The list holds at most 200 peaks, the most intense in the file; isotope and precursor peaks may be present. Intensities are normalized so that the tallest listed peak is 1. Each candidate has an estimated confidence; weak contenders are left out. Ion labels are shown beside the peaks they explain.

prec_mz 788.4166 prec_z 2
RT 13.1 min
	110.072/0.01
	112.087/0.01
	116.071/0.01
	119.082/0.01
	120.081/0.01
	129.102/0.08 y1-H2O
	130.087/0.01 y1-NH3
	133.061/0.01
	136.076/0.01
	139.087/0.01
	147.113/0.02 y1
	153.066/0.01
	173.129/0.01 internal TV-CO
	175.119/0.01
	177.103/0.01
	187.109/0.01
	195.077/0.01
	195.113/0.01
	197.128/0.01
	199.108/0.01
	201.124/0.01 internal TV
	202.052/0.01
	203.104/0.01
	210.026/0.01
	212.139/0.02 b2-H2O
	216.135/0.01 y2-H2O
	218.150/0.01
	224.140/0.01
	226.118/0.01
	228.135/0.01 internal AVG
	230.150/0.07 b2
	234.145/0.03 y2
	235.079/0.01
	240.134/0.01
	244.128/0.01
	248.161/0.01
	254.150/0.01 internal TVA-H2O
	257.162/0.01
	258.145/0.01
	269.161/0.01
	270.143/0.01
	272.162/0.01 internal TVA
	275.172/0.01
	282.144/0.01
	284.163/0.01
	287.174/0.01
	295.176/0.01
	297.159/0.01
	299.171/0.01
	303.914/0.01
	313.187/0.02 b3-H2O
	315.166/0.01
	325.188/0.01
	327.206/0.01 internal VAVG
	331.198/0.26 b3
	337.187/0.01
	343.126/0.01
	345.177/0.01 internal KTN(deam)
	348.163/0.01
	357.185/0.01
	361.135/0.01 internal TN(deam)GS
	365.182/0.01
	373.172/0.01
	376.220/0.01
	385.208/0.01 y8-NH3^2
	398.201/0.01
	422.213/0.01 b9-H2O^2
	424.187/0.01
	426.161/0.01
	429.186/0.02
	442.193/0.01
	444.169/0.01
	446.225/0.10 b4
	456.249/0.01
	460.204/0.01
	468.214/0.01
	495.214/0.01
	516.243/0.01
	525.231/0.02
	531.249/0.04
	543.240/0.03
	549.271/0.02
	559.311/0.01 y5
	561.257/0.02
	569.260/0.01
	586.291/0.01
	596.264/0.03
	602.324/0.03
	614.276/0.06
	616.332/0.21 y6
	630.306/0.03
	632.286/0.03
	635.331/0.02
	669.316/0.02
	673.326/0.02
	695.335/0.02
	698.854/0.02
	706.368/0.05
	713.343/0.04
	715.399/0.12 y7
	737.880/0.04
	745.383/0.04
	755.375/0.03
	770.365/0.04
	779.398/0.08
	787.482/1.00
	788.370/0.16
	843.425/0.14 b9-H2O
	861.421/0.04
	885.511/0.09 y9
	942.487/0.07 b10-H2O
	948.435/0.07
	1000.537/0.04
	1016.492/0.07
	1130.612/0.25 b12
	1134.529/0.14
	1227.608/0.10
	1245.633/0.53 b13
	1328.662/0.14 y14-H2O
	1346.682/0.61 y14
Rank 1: TKTN(deam)GSTVAVGIDPSK [80%]; or something else [20%]
Observed mass: 1574.819 Da

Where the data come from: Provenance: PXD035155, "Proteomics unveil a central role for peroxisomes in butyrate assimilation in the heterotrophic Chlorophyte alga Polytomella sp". Organism(s): Polytomella sp. SAG 198.80. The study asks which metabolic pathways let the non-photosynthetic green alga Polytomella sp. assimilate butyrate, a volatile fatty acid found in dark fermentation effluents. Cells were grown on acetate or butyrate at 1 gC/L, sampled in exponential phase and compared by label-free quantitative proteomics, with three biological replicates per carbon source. Sample details: strain: SAG 198.80; material: cells; medium: HAP medium with acetate (1 gC/L); time: exponential growth phase. Digest: trypsin. Measured on Q Exactive HF.